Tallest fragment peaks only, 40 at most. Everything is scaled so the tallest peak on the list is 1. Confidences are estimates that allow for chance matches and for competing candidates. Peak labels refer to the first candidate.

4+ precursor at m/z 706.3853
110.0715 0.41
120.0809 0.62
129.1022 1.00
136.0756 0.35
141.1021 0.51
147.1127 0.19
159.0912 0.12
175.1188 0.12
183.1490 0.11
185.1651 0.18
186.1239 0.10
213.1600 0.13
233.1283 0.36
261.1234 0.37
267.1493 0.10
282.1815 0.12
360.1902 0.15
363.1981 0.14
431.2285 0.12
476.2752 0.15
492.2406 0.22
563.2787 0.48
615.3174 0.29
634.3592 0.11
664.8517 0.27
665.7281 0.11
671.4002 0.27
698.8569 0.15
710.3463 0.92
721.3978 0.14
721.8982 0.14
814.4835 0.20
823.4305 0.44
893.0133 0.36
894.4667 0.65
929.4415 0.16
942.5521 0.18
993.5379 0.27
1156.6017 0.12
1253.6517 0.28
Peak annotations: y1 at 175.1188, y3 at 363.1981, y4 at 492.2406, y5 at 563.2787, y6 at 710.3463, y7 at 823.4305, y8 at 894.4667, y9 at 993.5379, y10 at 1156.6017, y11 at 1253.6517, b7 at 814.4835, b8(2+) at 476.2752, b10(2+) at 615.3174, b11(2+) at 664.8517, b12(2+) at 721.3978, b2-17 at 282.1815, b2-18(2+) at 141.1021, internal-VL-28 at 185.1651, internal-VL at 213.1600, internal-PY-28 at 233.1283, internal-PY at 261.1234, internal-PYV at 360.1902, internal-PYVA at 431.2285, immonium H at 110.0715, immonium F at 120.0809, immonium Y at 136.0756, b12(2+) M+1 at 721.8982
ID: K[+57.0215]LLTPGFHYDVLKPYVAIFAESTR
Conf.: weak, 40%
Competing matches: [+57.0215]-KLLTPGFHYDVLKPYVAIFAESTR (very weak, 30%); KLLTPGFH[+57.0215]YDVLKPYVAIFAESTR (very weak, 10%)
These differ only in where the modification sits.
Measured neutral mass: 2821.512 Da

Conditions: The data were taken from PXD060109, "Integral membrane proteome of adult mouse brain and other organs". The sample is from Mus musculus. The sample: genotype: wild type; material: kidney; extract: integral membrane fraction (carbonate-extracted); time: adult. The digesting enzyme was trypsin.